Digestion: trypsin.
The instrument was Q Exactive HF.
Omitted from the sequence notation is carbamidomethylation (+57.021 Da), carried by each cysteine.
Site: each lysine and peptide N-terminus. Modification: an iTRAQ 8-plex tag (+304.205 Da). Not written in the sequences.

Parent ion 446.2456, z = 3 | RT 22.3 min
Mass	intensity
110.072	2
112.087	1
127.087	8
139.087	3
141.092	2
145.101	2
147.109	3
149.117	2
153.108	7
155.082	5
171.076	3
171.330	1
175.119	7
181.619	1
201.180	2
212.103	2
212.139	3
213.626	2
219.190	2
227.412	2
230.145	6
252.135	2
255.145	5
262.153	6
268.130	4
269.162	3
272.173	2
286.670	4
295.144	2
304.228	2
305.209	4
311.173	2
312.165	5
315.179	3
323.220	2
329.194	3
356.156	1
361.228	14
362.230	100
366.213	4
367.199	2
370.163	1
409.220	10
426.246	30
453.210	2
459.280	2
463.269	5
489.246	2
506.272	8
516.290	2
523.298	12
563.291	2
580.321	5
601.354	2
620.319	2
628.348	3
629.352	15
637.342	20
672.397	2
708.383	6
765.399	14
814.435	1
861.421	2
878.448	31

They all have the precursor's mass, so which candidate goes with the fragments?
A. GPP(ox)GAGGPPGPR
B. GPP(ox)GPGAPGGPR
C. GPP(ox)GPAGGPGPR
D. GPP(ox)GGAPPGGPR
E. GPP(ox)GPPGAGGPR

Answer: A (GPP(ox)GAGGPPGPR).

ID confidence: 0.90
Peak labels:
- 362.230: b1
- 878.448: y10
- 426.246: y4
- 637.342: y7
- 629.352: b4
- 765.399: y9
- 523.298: y5
- 409.220: y4-NH3
- 506.272: y5-NH3
- 127.087: internal GP-CO
- 175.119: y1
- 262.153: y5²⁺
- 708.383: y8
- 155.082: internal GP
- 580.321: y6
- 255.145: y2-NH3
- 312.165: y3-NH3
- 268.130: internal PP(ox)G
- 329.194: y3
- 171.076: internal P(ox)G
- 213.626: y4²⁺
- 252.135: internal GPP
- 212.103: internal GGP
- 272.173: y2
- 453.210: internal PP(ox)GAGG
- 563.291: y6-NH3
- 861.421: y10-NH3
- 620.319: y7-NH3
- 459.280: b2
- 814.435: b7
- 356.156: internal P(ox)GAGG
- 112.087: immonium R-NH3